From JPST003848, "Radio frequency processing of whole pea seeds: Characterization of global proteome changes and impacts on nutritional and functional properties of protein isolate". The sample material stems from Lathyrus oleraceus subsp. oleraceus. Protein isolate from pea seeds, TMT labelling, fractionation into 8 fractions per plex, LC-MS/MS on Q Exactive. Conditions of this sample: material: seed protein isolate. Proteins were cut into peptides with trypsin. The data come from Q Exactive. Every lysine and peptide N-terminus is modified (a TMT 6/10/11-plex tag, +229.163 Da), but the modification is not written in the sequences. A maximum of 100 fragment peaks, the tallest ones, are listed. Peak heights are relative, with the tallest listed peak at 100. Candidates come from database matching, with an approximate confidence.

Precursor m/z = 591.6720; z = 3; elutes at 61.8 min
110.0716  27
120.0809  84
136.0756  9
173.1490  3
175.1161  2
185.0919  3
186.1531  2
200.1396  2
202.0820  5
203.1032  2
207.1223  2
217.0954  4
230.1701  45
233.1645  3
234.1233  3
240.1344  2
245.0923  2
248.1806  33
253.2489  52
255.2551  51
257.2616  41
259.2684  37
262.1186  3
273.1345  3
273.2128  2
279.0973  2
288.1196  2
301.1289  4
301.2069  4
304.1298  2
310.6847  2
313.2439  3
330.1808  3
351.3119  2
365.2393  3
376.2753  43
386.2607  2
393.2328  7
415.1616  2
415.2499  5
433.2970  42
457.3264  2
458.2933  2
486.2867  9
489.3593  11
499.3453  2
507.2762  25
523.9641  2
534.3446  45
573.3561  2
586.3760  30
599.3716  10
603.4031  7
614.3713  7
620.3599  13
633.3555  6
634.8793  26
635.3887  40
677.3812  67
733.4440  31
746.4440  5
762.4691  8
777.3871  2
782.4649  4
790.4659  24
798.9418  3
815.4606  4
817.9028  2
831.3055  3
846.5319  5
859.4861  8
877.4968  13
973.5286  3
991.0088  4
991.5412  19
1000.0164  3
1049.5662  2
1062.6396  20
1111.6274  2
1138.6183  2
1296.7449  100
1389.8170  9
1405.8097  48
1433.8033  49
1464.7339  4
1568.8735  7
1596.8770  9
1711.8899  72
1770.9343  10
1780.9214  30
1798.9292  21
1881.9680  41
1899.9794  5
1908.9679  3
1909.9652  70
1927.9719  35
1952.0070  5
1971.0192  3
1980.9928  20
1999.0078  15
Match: YNLGLSNFTTGK
Confidence: 99%
Mods: only the fixed ones
Elemental formula: C75[13C]8H131N17[15N]2O23
Calculated mass: 1771.9874 Da
Explained intensity: 32%
Cleavages seen: 11 of 11
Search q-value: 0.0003
Protein match: small monomeric GTPase (KIW84_030634, A0A9D4XNF1)
Measured neutral mass: 1771.994 Da
Marked peaks: 120.0809: imm(F) | 136.0756: imm(Y) | 230.1701: whole tag | 365.2393: a1 | 376.2753: y1 | 393.2328: b1 | 433.2970: y2 | 507.2762: b2 | 534.3446: y3 | 620.3599: b3 | 635.3887: y4 | 677.3812: b4 | 762.4691: a5 | 782.4649: y5 | 790.4659: b5 | 859.4861: b6-18 | 877.4968: b6 | 973.5286: b7-18 | 991.5412: b7 | 1138.6183: b8